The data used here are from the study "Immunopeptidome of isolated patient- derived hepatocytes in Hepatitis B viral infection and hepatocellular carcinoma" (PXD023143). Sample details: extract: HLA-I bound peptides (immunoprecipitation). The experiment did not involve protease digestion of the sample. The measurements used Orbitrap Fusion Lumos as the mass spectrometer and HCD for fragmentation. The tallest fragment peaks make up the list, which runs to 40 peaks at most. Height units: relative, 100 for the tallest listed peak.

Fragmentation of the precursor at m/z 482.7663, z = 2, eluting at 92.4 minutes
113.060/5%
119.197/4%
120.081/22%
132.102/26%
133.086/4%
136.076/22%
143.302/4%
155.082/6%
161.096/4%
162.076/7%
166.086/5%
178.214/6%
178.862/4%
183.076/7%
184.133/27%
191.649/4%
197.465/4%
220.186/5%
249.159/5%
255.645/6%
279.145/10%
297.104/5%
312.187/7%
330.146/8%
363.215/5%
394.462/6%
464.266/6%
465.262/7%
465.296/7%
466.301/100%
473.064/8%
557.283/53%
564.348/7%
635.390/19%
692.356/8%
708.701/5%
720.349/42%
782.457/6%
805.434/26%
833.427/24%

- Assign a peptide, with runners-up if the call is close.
  * (pyro)-QAFARYLL - confident, 99%

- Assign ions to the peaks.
  120.081 imm(F); 132.102 y1; 136.076 imm(Y); 155.082 a2; 183.076 b2; 279.145 b5++; 330.146 b3; 557.283 b5; 564.348 y4; 635.390 y5; 692.356 a6; 720.349 b6; 782.457 y6; 805.434 a7; 833.427 b7